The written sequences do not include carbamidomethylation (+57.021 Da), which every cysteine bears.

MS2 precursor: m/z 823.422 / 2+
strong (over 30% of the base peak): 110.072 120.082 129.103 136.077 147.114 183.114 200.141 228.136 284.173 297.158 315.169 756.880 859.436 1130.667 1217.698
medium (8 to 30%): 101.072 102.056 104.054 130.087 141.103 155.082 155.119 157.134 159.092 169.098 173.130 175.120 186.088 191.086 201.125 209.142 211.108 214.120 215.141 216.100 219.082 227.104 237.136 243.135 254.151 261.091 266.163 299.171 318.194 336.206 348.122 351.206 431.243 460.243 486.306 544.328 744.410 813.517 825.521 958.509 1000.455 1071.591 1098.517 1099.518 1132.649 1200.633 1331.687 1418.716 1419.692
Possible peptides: {"NLSMELVDAELFHK": "confident"}
Modifications: none
Calculated mass: 1644.8181 Da
Bonds covered: 11 of 13
From protein: Assembly factor CBP4 (CBP4, Q59QC6)
Stretches of unproven order: N1-L2, A9-E10
Annotated peaks: {"a2": 200.141, "b2": 228.136, "b3-H2O": 297.158, "imm(H)": 110.072, "imm(F)": 120.082, "b3": 315.169, "y1-H2O": 129.103, "int. LS-H2O": 183.114, "y2": 284.173, "y1": 147.114, "y7": 859.436, "y8": 958.509, "y12": 1418.716, "y9": 1071.591, "y3": 431.243, "int. EL-CO": 215.141, "imm(M)": 104.054, "int. LS-CO": 173.130, "int. SME": 348.122, "y6": 744.410, "y1-NH3": 130.087, "int. EL": 243.135, "int. LS": 201.125, "b2-NH3": 211.108, "y2-H2O": 266.163, "y11": 1331.687, "y4": 544.328, "y10": 1200.633, "imm(E)": 102.056, "int. ME": 261.091, "int. SM": 219.082, "int. SM-CO": 191.086}

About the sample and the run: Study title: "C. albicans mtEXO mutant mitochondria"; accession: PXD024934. organism=Candida albicans. Sample conditions: material: isolated mitochondria; extract: FASP trypsin digest. Enzymatic digestion was performed using trypsin. Data were collected with HCD fragmentation on LTQ Orbitrap Elite.